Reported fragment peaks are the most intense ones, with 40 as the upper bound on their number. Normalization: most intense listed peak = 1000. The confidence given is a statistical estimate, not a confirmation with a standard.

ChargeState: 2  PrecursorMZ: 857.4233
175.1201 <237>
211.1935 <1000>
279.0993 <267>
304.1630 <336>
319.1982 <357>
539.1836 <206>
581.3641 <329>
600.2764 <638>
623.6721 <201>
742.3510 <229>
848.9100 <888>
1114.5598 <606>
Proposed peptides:
1. RAEQDAAGWKPAEER: 90%
Mods: none | Formula: C72H112N24O25 | Theoretical neutral mass: 1712.8230 Da | Intensity explained: 55% | Bonds covered: 4 of 14 | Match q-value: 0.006 | From protein: Dihydroxy-acid dehydratase (ilvD, Q57FS2) | Protein positions: 569-583 | Species: Brucella abortus | Order not fixed by the main ion series: R1-D5, G8-E13
Peaks accounted for: 848.9100 (parent-NH3^2), 600.2764 (b5), 1114.5598 (y10), 304.1630 (y2), 175.1201 (y1), 742.3510 (b7)

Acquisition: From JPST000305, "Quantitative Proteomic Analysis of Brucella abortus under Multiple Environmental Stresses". The biological source of the sample is Brucella abortus. Experimental condition: strain: 104-M; material: cells. Cleavage enzyme: trypsin. The peptides were measured on Q Exactive.